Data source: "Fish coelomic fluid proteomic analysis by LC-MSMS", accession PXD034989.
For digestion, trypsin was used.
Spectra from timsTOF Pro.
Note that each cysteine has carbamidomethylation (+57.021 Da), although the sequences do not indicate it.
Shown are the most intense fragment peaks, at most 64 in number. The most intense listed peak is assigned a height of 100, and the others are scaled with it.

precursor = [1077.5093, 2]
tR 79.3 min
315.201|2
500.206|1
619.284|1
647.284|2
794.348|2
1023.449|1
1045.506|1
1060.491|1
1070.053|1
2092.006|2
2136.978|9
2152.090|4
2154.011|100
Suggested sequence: SPNSNFFDITM[+15.9949]DNLNLPAK (confidence 60%)
Observed mass: 2153.004 Da
Explained peaks: y3 at 315.20; b5 at 500.21; a6 at 619.28; b6 at 647.28; b7 at 794.35; prec-CH4SO++ at 1045.51; prec at 2154.01